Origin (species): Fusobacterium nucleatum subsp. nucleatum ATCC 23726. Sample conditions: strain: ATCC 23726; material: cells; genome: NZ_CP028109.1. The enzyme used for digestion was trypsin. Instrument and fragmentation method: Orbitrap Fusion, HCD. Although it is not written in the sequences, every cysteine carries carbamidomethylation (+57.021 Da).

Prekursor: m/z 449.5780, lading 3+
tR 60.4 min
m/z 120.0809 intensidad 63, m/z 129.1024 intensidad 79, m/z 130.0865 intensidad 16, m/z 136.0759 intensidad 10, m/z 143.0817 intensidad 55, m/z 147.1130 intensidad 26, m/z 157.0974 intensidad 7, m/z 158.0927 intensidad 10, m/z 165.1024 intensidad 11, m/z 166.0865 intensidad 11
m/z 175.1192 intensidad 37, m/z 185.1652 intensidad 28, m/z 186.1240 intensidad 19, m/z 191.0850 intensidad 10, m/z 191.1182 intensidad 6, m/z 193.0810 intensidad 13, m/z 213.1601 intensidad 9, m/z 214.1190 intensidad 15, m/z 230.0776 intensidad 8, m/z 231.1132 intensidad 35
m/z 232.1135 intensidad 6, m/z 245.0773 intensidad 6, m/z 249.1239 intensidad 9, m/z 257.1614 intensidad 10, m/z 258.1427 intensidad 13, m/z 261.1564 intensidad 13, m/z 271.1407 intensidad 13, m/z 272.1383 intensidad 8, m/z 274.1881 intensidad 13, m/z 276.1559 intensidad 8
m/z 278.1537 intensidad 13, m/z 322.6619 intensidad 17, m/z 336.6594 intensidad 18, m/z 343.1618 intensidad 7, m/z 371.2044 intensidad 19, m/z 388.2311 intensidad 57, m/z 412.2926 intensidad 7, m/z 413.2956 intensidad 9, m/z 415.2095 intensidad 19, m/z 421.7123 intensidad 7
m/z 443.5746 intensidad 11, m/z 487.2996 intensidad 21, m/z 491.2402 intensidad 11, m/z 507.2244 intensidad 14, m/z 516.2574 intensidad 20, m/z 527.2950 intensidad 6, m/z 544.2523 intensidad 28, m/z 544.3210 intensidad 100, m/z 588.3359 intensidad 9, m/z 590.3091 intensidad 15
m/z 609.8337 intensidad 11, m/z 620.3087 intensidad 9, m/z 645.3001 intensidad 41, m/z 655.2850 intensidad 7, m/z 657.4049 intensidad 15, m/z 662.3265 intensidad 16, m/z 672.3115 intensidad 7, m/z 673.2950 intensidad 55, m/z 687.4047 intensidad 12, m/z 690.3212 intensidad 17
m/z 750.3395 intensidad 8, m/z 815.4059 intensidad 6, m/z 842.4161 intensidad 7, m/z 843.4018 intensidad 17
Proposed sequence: QFREELGVNVR, probability 99%
Mods: none | Backbone bonds with an ion: 7 of 10 | Source protein: Phosphoribosylformylglycinamidine synthase (purL, D5RA32) | Position in protein: 28-38 | Measured neutral mass: 1345.712 Da | Stretches of unproven order: F2-E5
Labelled peaks:
| m/z | ion |
|---|---|
| 175.1192 | y1 |
| 274.1881 | y2 |
| 388.2311 | y3 |
| 487.2996 | y4 |
| 544.3210 | y5 |
| 657.4049 | y6 |
| 609.8337 | y10++ |
| 690.3212 | b5 |
| 158.0927 | y1-NH3 |
| 257.1614 | y2-NH3 |
| 371.2044 | y3-NH3 |
| 527.2950 | y5-NH3 |
| 415.2095 | b3-NH3 |
| 544.2523 | b4-NH3 |
| 272.1383 | b4-H2O++ |
| 672.3115 | b5-H2O |
| 673.2950 | b5-NH3 |
| 336.6594 | b5-H2O++ |
| 842.4161 | b7-H2O |
| 843.4018 | b7-NH3 |
| 421.7123 | b7-H2O++ |
| 662.3265 | a5 |
| 443.5746 | parent-H2O+++ |
| 129.1024 | GV-CO internal |
| 157.0974 | GV internal |
| 186.1240 | VN-CO internal |
| 214.1190 | VN internal |
| 271.1407 | GVN internal |
| 120.0809 | Imm-F |